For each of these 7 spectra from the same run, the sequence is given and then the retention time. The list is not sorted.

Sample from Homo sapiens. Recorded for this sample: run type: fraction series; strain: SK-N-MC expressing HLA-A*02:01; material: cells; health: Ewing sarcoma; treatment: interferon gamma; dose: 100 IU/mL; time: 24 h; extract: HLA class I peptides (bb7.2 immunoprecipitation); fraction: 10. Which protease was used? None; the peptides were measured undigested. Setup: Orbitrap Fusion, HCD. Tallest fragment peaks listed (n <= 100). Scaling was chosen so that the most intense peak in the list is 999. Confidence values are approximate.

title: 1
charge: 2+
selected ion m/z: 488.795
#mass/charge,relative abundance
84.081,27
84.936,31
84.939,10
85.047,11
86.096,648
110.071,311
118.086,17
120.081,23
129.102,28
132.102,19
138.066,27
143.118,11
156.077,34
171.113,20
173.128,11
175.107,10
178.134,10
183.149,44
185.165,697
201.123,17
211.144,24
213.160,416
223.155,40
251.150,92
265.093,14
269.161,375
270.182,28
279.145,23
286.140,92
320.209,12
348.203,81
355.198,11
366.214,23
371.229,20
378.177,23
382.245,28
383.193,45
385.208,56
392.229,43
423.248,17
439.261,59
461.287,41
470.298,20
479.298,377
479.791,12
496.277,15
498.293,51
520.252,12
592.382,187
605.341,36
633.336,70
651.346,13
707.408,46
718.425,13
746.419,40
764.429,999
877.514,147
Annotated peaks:
  132.102 y1 +L
  269.161 y2 +H
  382.245 y3 +L
  479.298 y4 +P
  592.382 y5 +I
  707.408 y6 +D
  764.429 y7 +G
  877.514 y8 +L
  439.261 y8 2+
  213.160 b2 +VL
  270.182 b3 +G
  385.208 b4 +D
  498.293 b5 +I
  423.248 b8 2+ +PLH
  251.150 y2-H2O
  461.287 y4-H2O
  746.419 y7-H2O
  185.165 a2
  470.298 a5
  479.791 prec-H2O 2+
  143.118 int(LG-CO)
  171.113 int(LG)
  183.149 int(IP-CO)
  211.144 int(IP)
  286.140 int(LGD)
  348.203 int(PLH)
  383.193 int(GDIP)
  86.096 immonium L/I
  110.071 immonium H
Potential peptides:
- VLGDIPLHL (confidence 99%)
Recorded at 82.8 min

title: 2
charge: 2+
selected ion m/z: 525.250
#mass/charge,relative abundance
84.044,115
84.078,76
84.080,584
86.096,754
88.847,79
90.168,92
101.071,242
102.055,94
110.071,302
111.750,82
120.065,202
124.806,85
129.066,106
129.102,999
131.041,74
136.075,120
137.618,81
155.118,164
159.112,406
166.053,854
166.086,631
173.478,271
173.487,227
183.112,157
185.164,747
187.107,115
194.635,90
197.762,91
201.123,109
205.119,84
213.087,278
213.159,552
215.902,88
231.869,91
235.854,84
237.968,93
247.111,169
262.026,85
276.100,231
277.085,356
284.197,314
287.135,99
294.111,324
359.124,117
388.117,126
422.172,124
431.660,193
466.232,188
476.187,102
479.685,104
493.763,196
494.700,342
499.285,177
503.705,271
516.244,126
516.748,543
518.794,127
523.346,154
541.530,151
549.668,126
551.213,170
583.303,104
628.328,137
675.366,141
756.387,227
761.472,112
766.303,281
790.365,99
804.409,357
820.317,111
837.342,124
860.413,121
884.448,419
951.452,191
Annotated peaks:
  166.053 y1 +M[Oxidation]
  294.111 y2 +Q
  422.172 y3 +Q
  551.213 y4 +E
  766.303 y6 +SQ
  837.342 y7 +A
  213.159 b2 +VL
  284.197 b3 +A
  499.285 b5 +SQ
  628.328 b6 +E
  756.387 b7 +Q
  884.448 b8 +Q
  276.100 y2-H2O
  277.085 y2-NH3
  820.317 y7-NH3
  185.164 a2
  516.244 prec-H2O 2+
  287.135 int(ASQ)
  84.044 immonium E-H2O
  86.096 immonium L/I
  101.071 immonium Q
  102.055 immonium E
Potential peptides:
- VLASQEQQM[Oxidation] (confidence 99%)
Recorded at 25.3 min

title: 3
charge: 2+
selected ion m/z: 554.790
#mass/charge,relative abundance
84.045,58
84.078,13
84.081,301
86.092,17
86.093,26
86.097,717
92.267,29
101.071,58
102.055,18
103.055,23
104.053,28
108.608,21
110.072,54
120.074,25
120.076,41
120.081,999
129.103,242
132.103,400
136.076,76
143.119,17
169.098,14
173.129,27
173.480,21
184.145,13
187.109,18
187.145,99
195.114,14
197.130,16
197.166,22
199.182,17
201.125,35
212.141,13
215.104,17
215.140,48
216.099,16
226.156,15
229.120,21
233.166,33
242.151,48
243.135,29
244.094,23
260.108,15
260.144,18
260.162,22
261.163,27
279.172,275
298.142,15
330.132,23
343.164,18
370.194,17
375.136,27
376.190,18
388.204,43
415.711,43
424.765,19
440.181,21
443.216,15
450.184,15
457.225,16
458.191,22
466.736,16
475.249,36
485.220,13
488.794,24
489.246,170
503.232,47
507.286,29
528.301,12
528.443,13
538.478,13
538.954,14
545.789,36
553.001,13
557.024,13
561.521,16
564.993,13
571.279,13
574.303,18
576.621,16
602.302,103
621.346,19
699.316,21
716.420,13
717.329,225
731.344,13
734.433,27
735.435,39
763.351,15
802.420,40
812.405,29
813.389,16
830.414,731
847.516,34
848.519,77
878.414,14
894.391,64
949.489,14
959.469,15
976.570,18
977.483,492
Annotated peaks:
  132.103 y1 +I
  279.172 y2 +F
  507.286 y4 +DL
  260.144 b2 +KM
  388.204 b3 +Q
  503.232 b4 +D
  602.302 b5 +V
  717.329 b6 +D
  830.414 b7 +L
  415.711 b7 2+
  977.483 b8 +F
  489.246 b8 2+
  261.163 y2-H2O
  370.194 b3-H2O
  485.220 b4-H2O
  699.316 b6-H2O
  812.405 b7-H2O
  813.389 b7-NH3
  959.469 b8-H2O
  574.303 a5
  802.420 a7
  949.489 a8
  545.789 prec-H2O 2+
  187.109 int(DV-CO)
  201.125 int(DL-CO)
  215.104 int(DV)
  216.099 int(QD-CO)
  229.120 int(DL)
  244.094 int(QD)
  260.108 int(MQ)
  330.132 int(DVD)
  343.164 int(QDV)
  375.136 int(MQD)
  376.190 int(DLF)
  443.216 int(DVDL)
  458.191 int(QDVD)
  84.045 immonium Q-NH3
  84.081 immonium K-NH3
  86.097 immonium L/I
  101.071 immonium Q
  104.053 immonium M
  120.081 immonium F
Potential peptides:
- KMQDVDLFI (confidence 99%)
Recorded at 80.0 min

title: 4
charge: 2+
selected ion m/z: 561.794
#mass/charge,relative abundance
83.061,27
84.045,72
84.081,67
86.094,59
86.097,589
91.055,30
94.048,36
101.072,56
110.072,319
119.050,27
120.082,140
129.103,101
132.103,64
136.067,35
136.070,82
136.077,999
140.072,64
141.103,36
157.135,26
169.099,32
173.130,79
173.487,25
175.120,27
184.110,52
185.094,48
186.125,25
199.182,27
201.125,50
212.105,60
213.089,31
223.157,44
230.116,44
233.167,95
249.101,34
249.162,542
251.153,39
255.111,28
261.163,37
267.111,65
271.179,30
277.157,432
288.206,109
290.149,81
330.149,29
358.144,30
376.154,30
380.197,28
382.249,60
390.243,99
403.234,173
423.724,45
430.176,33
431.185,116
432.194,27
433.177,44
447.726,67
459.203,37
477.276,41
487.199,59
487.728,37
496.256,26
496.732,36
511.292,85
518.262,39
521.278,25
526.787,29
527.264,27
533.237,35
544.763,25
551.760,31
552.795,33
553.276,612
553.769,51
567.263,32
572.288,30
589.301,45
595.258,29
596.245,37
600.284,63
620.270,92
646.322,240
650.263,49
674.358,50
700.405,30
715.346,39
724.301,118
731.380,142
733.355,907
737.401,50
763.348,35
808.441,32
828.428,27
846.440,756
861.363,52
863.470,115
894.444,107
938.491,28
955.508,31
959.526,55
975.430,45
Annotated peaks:
  132.103 y1 +L
  288.206 y2 +R
  403.234 y3 +D
  518.262 y4 +D
  589.301 y5 +A
  646.322 y6 +G
  733.355 y7 +S
  846.440 y8 +I
  423.724 y8 2+
  959.526 y9 +L
  277.157 b2 +YL
  390.243 b3 +I
  477.276 b4 +S
  496.256 b9 2+
  271.179 y2-NH3
  715.346 y7-H2O
  828.428 y8-H2O
  249.162 a2
  552.795 prec-H2O 2+
  173.130 int(IS-CO)
  201.125 int(IS)
  86.097 immonium L/I
  136.077 immonium Y
Potential peptides:
- YLISGADDRL (confidence 99%)
Likely also present: QTYGYEHIL, 2+, precursor 562.28. Ions: b2 230.116, y3 382.249, y4 511.292, y5 674.358, y6 731.380, y7 894.444
Recorded at 59.6 min

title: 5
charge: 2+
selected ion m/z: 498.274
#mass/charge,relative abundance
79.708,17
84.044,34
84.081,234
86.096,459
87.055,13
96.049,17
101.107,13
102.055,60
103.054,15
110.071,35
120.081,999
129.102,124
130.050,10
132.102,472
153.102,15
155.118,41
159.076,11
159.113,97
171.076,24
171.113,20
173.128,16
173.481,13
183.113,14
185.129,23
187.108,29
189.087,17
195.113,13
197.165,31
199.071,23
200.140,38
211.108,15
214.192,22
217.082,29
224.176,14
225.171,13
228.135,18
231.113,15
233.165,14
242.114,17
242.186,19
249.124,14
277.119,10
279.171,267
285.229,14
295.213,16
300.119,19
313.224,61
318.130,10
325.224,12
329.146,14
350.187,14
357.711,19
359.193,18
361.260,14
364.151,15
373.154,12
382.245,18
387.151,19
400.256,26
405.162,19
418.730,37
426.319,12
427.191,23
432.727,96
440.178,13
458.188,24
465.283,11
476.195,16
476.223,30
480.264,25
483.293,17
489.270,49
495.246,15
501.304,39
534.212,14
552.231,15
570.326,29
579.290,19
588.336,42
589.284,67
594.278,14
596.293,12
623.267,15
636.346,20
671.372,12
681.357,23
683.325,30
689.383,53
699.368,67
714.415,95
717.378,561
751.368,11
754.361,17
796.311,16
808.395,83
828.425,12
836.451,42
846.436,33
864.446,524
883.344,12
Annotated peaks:
  132.102 y1 +L
  279.171 y2 +F
  495.246 y4 +SE
  596.293 y5 +T
  683.325 y6 +S
  754.361 y7 +A
  242.186 b2 +KI
  313.224 b3 +A
  400.256 b4 +S
  501.304 b5 +T
  588.336 b6 +S
  717.378 b7 +E
  359.193 b7 2+
  864.446 b8 +F
  432.727 b8 2+
  224.176 b2-H2O
  295.213 b3-H2O
  382.245 b4-H2O
  483.293 b5-H2O
  570.326 b6-H2O
  699.368 b7-H2O
  350.187 b7-H2O 2+
  846.436 b8-H2O
  101.107 a1
  214.192 a2
  285.229 a3
  689.383 a7
  836.451 a8
  489.270 prec-H2O 2+
  159.076 int(AS)
  171.076 int(ST-H2O)
  185.129 int(IA)
  189.087 int(ST)
  199.071 int(SE-H2O)
  217.082 int(SE)
  249.124 int(EF-CO)
  277.119 int(EF)
  300.119 int(TSE-H2O)
  318.130 int(TSE)
  364.151 int(SEF)
  405.162 int(STSE)
  84.044 immonium E-H2O
  84.081 immonium K-NH3
  86.096 immonium L/I
  102.055 immonium E
  120.081 immonium F
Potential peptides:
- KIASTSEFL (confidence 99%)
Recorded at 54.3 min

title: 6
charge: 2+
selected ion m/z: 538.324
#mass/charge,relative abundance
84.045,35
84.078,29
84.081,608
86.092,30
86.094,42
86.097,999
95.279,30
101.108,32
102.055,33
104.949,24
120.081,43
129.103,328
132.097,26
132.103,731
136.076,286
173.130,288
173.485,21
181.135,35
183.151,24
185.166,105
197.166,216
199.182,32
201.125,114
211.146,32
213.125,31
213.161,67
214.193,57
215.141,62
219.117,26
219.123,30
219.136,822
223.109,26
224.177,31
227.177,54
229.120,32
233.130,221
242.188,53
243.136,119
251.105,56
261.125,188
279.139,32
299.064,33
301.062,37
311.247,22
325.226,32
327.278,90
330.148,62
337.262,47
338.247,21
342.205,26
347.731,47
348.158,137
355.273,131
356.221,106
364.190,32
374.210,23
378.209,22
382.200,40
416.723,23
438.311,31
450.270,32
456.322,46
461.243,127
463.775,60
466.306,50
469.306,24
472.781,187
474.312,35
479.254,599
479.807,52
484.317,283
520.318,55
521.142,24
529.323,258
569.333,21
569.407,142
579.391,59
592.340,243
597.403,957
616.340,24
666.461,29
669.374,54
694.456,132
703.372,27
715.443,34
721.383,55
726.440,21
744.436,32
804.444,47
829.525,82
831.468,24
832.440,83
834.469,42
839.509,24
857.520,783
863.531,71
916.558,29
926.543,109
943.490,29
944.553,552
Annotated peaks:
  132.103 y1 +I
  219.136 y2 +S
  382.200 y3 +Y
  479.254 y4 +P
  592.340 y5 +L
  721.383 y6 +E
  834.469 y7 +L
  242.188 b2 +KI
  355.273 b3 +L
  484.317 b4 +E
  597.403 b5 +L
  694.456 b6 +P
  347.731 b6 2+
  857.520 b7 +Y
  944.553 b8 +S
  472.781 b8 2+
  201.125 y2-H2O
  364.190 y3-H2O
  461.243 y4-H2O
  703.372 y6-H2O
  224.177 b2-H2O
  337.262 b3-H2O
  338.247 b3-NH3
  466.306 b4-H2O
  579.391 b5-H2O
  839.509 b7-H2O
  926.543 b8-H2O
  463.775 b8-H2O 2+
  101.108 a1
  214.193 a2
  327.278 a3
  456.322 a4
  569.407 a5
  666.461 a6
  829.525 a7
  916.558 a8
  529.323 prec-H2O 2+
  183.151 int(LP-CO)
  199.182 int(IL-CO)
  211.146 int(LP)
  215.141 int(LE-CO)
  223.109 int(YS-CO)
  227.177 int(IL)
  233.130 int(PY-CO)
  243.136 int(LE)
  251.105 int(YS)
  261.125 int(PY)
  330.148 int(PYS-H2O)
  348.158 int(PYS)
  356.221 int(ILE)
  374.210 int(LPY)
  469.306 int(ILEL)
  84.045 immonium E-H2O
  84.081 immonium K-NH3
  86.097 immonium L/I
  102.055 immonium E
  136.076 immonium Y
Potential peptides:
- KILELPYSI (confidence 99%)
Recorded at 83.5 min

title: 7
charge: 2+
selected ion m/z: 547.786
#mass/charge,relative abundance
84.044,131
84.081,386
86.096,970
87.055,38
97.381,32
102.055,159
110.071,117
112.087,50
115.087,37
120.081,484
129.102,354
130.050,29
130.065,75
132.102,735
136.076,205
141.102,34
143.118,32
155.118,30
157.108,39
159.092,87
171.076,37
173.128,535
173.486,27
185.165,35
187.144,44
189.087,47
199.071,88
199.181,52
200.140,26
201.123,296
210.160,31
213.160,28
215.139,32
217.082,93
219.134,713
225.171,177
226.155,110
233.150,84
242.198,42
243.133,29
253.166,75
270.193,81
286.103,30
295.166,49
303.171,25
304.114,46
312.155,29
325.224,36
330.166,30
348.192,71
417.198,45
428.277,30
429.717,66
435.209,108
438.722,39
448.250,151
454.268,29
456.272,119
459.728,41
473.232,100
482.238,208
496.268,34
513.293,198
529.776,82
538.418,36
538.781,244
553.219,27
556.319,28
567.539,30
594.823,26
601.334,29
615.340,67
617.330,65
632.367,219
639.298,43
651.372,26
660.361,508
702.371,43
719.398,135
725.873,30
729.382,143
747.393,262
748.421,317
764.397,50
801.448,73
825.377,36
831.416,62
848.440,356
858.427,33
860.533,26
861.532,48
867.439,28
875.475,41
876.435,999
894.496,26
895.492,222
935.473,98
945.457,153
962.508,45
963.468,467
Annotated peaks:
  132.102 y1 +L
  219.134 y2 +S
  435.209 y4 +SE
  639.298 y6 +GF
  825.377 y7 +W
  270.193 b2 +RL
  456.272 b3 +W
  513.293 b4 +G
  660.361 b5 +F
  747.393 b6 +S
  876.435 b7 +E
  438.722 b7 2+
  963.468 b8 +S
  482.238 b8 2+
  201.123 y2-H2O
  330.166 y3-H2O
  417.198 y4-H2O
  253.166 b2-NH3
  496.268 b4-NH3
  729.382 b6-H2O
  858.427 b7-H2O
  429.717 b7-H2O 2+
  945.457 b8-H2O
  473.232 b8-H2O 2+
  242.198 a2
  428.277 a3
  632.367 a5
  719.398 a6
  848.440 a7
  935.473 a8
  538.781 prec-H2O 2+
  189.087 int(SE-CO)
  199.071 int(SE-H2O)
  217.082 int(SE)
  286.103 int(SES-H2O)
  304.114 int(SES)
  84.044 immonium E-H2O
  86.096 immonium L/I
  102.055 immonium E
  112.087 immonium R-NH3
  120.081 immonium F
  159.092 immonium W
Potential peptides:
- RLWGFSESL (confidence 99%)
Recorded at 80.8 min